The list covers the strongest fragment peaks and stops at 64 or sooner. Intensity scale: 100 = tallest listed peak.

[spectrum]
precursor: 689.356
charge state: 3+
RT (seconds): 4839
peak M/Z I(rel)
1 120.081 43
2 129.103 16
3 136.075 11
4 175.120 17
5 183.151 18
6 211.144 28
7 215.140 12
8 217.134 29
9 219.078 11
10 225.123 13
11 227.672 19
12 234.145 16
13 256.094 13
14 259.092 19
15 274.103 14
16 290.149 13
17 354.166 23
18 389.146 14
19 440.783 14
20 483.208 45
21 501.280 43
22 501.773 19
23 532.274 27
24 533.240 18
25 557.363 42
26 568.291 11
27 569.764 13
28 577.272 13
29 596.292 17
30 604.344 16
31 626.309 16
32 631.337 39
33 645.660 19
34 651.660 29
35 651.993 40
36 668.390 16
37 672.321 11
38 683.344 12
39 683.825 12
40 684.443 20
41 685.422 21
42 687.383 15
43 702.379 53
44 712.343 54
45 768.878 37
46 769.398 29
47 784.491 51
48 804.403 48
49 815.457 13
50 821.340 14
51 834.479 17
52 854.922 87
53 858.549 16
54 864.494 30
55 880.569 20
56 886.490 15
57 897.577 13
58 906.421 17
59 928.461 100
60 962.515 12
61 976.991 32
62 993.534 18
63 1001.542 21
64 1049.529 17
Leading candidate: LPFTALGSGQDAALAVLEDR with a sodium ion in place of a proton (+21.982 Da); the site is not settled
Assignment confidence: fairly high
Not ruled out: none found
Protein: Proteasome subunit beta type-10 (PSMB10, P40306) | Organism: Homo sapiens
Peaks accounted for:
- y1, 175.120
- y2, 290.149
- y4, 532.274
- y5, 631.337
- y6, 702.379
- y7, 815.457
- y8, 886.490
- y13^2, 683.825
- y14^2, 712.343
- y15^2, 768.878
- y16^2, 804.403
- y17^2, 854.922
- y18^2, 928.461
- y19^2, 976.991
- y19^3, 651.660
- b2, 211.144
- a2, 183.151
- parent-18^3, 683.344
- Imm-F, 120.081
- y19^3+i, 651.993

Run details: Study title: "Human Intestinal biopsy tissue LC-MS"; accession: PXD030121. The sample was sourced from Homo sapiens. The sample: material: colon biopsy tissue; clinical group: severe ulcerative colitis; treatment: none (no infliximab history). The digestion used trypsin. Fragmentation was carried out by HCD, with Orbitrap Exploris 480 as the instrument.